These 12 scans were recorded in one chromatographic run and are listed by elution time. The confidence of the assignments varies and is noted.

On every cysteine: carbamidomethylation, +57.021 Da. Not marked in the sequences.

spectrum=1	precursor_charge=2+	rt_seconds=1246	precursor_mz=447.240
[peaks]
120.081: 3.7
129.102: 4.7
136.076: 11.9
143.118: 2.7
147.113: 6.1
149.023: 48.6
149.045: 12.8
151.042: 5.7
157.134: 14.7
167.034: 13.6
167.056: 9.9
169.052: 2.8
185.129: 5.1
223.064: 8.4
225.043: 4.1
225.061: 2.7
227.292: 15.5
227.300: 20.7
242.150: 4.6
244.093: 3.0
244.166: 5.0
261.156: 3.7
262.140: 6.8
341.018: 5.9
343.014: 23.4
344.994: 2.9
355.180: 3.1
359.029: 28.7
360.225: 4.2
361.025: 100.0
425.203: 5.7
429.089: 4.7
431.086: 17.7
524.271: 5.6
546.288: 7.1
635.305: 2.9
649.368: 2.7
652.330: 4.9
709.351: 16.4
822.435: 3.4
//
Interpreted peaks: 147.113 y1, 261.156 y3, 360.225 y4, 546.288 y6, 709.351 y7, 355.180 y7^2, 822.435 y8, 185.129 b2, 129.102 y1-18, 157.134 a2, 136.076 imm Y
Interpretation: ALYADVGGK
Confidence: 90%
Residues the ladder does not order: A4-D5

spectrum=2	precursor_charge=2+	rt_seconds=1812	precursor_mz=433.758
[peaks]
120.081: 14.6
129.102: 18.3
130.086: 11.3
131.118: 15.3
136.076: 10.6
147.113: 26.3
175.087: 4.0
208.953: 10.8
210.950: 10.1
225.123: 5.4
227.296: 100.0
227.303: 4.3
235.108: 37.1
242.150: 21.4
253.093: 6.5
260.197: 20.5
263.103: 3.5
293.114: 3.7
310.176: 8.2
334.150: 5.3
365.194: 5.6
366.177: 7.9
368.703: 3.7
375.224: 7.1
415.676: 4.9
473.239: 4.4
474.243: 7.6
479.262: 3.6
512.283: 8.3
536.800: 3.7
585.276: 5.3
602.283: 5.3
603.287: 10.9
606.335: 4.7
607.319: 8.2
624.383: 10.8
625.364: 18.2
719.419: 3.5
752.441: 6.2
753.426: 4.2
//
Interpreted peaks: 147.113 y1, 260.197 y2, 375.224 y3, 512.283 y4, 625.364 y5, 753.426 y6, 242.150 b2, 607.319 b5, 129.102 y1-18, 130.086 y1-17, 368.703 y6-17^2, 225.123 b2-17, 366.177 int(LHD), 479.262 int(LHDL)
Interpretation: LQLHDLK
Confidence: 99%
Residues the ladder does not order: none

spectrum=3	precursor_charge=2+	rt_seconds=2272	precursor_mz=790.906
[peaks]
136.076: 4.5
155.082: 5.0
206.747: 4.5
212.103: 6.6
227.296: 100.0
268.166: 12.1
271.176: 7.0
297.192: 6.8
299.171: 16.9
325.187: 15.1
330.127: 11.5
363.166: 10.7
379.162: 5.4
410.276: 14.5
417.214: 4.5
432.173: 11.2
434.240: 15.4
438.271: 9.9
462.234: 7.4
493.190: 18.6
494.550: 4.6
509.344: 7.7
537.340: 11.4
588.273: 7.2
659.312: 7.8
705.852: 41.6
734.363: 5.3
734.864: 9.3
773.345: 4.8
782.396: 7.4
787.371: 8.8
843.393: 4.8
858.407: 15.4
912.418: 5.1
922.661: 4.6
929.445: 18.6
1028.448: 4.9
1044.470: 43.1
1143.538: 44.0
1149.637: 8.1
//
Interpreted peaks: 432.173 y4, 588.273 y5, 659.312 y6, 787.371 y7, 858.407 y8, 929.445 y9, 1044.470 y10, 1143.538 y11, 705.852 y14^2, 734.363 y15^2, 268.166 b3, 325.187 b4, 438.271 b5, 537.340 b6, 1149.637 b12, 912.418 y9-17, 297.192 a4, 410.276 a5, 509.344 a6, 782.396 prec-17^2, 155.082 int(GP), 212.103 int(GPG), 734.864 y15^2+i
Interpretation: LGPGLVDAAQARPSDN
Confidence: 99%
Residues the ladder does not order: P13-N16

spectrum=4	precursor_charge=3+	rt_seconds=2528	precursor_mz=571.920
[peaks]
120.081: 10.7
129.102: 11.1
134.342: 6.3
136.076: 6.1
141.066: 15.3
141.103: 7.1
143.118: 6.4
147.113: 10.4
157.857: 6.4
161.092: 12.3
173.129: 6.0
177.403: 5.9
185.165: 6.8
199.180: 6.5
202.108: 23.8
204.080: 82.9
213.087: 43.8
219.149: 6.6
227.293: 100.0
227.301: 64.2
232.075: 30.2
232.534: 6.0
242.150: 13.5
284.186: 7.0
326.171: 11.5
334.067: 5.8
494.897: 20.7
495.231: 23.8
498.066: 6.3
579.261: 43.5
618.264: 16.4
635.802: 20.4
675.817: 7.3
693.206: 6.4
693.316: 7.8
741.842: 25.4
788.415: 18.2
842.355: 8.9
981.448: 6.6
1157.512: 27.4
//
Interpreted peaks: 618.264 y6, 842.355 y8, 1157.512 y11, 579.261 y11^2, 635.802 y12^2, 693.316 y13^2, 741.842 y14^2, 494.897 y14^3, 232.075 b2, 204.080 a2, 326.171 int(PDL), 120.081 imm F, 495.231 y14^3+i
Interpretation: CAPDLPAFSHGGFSHN
Confidence: 90%
Residues the ladder does not order: C1-A2, P6-F8, S9-H10, G11-N16

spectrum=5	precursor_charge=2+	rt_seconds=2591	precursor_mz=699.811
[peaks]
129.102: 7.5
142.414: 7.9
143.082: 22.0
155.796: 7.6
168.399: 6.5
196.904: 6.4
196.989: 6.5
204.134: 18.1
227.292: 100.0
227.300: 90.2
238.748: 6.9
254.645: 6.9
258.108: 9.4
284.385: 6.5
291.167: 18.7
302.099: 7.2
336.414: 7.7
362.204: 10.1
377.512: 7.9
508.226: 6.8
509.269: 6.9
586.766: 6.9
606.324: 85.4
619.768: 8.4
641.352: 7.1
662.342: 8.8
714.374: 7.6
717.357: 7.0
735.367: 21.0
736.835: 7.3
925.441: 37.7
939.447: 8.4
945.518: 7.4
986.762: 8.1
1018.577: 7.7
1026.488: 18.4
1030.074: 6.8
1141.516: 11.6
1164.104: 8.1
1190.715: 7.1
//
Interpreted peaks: 204.134 y2, 291.167 y3, 362.204 y4, 509.269 y5, 606.324 y6, 735.367 y7, 925.441 y8, 1026.488 y9, 1141.516 y10, 143.082 b2, 258.108 b3, 129.102 y1-18, 717.357 y7-18, 619.768 y11-18^2, 302.099 int(ADD)
Interpretation: AADDTW[+3.9949]EPFASGK
Confidence: 90%
Residues the ladder does not order: G12-K13

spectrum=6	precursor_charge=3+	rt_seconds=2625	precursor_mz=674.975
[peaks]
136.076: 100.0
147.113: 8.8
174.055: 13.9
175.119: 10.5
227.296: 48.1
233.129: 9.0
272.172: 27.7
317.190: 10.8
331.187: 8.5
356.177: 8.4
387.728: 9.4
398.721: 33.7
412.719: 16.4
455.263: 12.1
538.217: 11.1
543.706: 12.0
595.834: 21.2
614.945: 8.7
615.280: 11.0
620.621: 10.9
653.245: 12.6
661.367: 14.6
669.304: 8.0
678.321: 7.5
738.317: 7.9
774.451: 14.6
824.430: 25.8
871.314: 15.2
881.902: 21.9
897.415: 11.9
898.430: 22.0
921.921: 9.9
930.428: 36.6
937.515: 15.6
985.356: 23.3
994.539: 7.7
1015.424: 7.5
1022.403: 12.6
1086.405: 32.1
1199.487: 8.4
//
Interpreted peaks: no assignments
Interpretation: no peptide assigned

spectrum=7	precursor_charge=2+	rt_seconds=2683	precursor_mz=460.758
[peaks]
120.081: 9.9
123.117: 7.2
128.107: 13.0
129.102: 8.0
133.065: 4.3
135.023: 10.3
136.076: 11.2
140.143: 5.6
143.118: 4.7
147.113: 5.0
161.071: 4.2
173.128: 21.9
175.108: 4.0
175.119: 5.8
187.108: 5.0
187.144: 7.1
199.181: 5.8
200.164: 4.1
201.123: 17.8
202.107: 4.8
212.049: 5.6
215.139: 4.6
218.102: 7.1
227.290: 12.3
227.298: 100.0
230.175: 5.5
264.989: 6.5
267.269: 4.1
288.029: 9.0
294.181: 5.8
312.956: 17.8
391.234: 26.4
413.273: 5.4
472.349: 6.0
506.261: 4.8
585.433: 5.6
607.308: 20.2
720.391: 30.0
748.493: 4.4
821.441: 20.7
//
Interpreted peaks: 147.113 y1, 294.181 y2, 391.234 y3, 506.261 y4, 607.308 y5, 720.391 y6, 821.441 y7, 201.123 b2, 129.102 y1-18, 173.128 a2, 120.081 imm F
Interpretation: VTITDPFK
Confidence: 99%
Residues the ladder does not order: none

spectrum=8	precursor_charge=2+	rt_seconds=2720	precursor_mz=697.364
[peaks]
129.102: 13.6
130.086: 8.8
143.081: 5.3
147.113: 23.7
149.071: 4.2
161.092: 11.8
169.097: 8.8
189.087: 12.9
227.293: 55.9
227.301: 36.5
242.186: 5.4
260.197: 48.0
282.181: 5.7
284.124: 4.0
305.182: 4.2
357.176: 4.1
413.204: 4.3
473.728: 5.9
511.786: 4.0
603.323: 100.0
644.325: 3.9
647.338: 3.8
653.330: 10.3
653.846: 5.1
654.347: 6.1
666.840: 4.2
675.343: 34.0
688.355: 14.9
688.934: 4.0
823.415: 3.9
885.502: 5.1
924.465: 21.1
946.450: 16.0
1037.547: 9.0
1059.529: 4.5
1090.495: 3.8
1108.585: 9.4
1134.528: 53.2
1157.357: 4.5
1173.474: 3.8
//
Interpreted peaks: 147.113 y1, 260.197 y2, 823.415 y7, 924.465 y8, 1037.547 y9, 1108.585 y10, 603.323 y11^2, 653.846 y12^2, 189.087 b2, 357.176 b4, 1134.528 b11, 129.102 y1-18, 130.086 y1-17, 242.186 y2-18, 161.092 a2, 688.355 prec-18^2, 169.097 int(PA), 282.181 int(PAI), 654.347 y12^2+i
Interpretation: STPAITLESPDIK with a sodium ion in place of a proton (+21.982 Da); the site is not settled
Confidence: 90%

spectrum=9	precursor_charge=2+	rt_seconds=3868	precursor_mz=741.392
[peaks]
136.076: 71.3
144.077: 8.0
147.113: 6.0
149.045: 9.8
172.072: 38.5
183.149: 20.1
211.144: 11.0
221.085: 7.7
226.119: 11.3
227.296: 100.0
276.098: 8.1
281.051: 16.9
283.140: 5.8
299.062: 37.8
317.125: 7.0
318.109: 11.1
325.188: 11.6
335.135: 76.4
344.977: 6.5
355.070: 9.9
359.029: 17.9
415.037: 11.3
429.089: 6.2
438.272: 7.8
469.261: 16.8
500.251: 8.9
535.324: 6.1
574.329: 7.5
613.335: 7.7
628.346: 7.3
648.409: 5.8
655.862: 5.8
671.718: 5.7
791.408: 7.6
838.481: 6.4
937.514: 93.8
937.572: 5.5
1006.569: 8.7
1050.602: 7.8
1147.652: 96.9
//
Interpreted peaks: 147.113 y1, 500.251 y3, 613.335 y4, 937.514 y7, 469.261 y7^2, 1050.602 y8, 1147.652 y9, 574.329 y9^2, 655.862 y10^2, 172.072 b2, 335.135 b3, 317.125 b3-18, 318.109 b3-17, 144.077 a2, 183.149 int(PI-28), 211.144 int(PI), 226.119 int(PQ), 325.188 int(PQV), 438.272 int(IPQV), 535.324 int(PIPQV), 628.346 int(PQVIW[+3.9949]), 648.409 int(PIPQVI), 791.408 int(PQVIW[+3.9949]Y), 136.076 imm Y
Interpretation: NGYPIPQVIW[+3.9949]YK
Confidence: 90%
Residues the ladder does not order: N1-G2, P6-V8, W10-Y11

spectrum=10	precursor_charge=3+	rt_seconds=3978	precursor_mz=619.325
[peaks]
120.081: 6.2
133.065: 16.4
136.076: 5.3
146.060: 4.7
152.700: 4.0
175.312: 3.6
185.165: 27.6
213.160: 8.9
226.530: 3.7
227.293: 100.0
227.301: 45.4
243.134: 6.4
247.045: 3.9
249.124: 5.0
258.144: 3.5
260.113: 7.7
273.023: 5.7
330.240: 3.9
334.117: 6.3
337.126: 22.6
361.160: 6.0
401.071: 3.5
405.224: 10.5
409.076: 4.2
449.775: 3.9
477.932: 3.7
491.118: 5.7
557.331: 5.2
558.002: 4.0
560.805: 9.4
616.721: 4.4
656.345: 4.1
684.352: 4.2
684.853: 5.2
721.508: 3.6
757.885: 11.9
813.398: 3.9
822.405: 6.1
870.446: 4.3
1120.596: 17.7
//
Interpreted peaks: 557.331 y5, 1120.596 y10, 560.805 y10^2, 684.352 y12^2, 757.885 y13^2, 822.405 y14^2, 213.160 b2, 258.144 y2-18, 813.398 y14-18^2, 185.165 a2, 120.081 imm F, 684.853 y12^2+i
Interpretation: VLEFGW[+3.9949]PDLHTPALEK
Confidence: 40%

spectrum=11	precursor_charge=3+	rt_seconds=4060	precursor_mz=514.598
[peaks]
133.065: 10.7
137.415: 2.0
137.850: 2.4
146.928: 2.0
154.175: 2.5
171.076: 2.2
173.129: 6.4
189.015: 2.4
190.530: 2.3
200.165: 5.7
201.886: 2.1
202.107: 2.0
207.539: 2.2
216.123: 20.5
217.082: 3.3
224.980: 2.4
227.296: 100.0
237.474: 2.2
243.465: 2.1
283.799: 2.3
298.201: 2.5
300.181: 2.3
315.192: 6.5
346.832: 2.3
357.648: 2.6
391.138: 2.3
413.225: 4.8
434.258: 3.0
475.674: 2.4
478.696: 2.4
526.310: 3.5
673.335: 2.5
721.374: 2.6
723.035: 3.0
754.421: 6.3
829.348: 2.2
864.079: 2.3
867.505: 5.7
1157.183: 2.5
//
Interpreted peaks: 413.225 y3, 526.310 y4, 754.421 y6, 867.505 y7, 434.258 y7^2, 217.082 b2
Interpretation: TDEDTIIDIITHR
Confidence: 90%
Residues the ladder does not order: T1-D2, E3-I6, D8-I9, T11-R13

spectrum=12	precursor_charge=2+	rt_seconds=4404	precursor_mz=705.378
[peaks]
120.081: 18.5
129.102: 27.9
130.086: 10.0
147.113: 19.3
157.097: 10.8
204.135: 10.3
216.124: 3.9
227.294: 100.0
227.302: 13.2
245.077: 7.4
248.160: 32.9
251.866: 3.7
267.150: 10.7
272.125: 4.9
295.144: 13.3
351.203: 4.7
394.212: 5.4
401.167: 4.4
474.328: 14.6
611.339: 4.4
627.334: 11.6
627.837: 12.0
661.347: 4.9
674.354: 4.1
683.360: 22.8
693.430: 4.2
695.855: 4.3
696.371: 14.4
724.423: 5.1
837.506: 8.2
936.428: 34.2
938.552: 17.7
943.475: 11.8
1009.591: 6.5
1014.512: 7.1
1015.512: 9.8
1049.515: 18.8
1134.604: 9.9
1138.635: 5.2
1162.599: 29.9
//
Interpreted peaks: 147.113 y1, 248.160 y2, 474.328 y4, 611.339 y5, 724.423 y6, 837.506 y7, 938.552 y8, 1009.591 y9, 1138.635 y10, 627.334 y11^2, 157.097 b2, 272.125 b3, 401.167 b4, 936.428 b9, 1049.515 b10, 1162.599 b11, 130.086 y1-17, 129.102 a2, 1134.604 a11, 696.371 prec-18^2, 245.077 int(DE), 627.837 y11^2+i
Interpretation: GVDEATIIDILTK with a sodium ion in place of a proton (+21.982 Da) (unlocalised)
Confidence: 90%

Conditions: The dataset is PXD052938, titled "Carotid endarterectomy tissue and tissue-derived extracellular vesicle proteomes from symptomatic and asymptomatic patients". This sample is of Homo sapiens origin. Tissue was pulverised and extracted in RIPA buffer. EVs were isolated by collagenase digestion, size exclusion chromatography and density gradient ultracentrifugation. Digestion used the PreOmics iST kit (Lys-C/trypsin). Label-free LC-MS/MS was run on an Orbitrap Exploris 480. The proteins underwent trypsin digestion. MS instrument: Orbitrap Exploris 480 | fragmentation: HCD.